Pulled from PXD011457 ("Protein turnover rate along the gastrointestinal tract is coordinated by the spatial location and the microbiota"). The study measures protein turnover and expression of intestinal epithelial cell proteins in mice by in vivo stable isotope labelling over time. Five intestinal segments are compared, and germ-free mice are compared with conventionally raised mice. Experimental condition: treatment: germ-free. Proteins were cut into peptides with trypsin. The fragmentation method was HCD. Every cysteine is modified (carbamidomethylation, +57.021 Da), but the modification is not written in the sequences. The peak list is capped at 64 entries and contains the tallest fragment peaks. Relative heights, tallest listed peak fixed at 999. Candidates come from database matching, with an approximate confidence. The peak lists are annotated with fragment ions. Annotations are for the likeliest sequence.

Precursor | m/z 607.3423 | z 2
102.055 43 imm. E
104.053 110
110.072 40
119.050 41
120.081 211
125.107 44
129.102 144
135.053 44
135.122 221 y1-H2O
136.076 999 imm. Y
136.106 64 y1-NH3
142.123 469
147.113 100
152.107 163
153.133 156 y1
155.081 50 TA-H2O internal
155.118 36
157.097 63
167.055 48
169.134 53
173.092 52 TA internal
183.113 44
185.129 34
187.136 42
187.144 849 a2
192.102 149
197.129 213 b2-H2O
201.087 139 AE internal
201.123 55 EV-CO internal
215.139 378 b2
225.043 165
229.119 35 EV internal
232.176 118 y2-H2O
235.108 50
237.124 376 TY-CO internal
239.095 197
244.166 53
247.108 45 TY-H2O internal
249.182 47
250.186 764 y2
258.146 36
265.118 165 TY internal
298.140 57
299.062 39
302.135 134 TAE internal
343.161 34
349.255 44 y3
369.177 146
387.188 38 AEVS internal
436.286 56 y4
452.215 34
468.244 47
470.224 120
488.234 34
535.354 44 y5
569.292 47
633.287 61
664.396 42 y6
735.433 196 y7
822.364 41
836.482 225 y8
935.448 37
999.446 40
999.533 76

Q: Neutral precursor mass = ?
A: A neutral mass of 1212.670 Da follows from (m/z − 1.00728) × 2.

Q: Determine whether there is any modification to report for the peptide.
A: Yes. The peptide carries the following: a heavy SILAC label on K11.

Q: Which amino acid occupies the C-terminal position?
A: Lysine (K).

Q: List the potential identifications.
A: LTYTAEVSVPK(+6) - 99%

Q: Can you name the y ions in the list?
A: y1, y2, y3, y4, y5, y6, y7 and y8.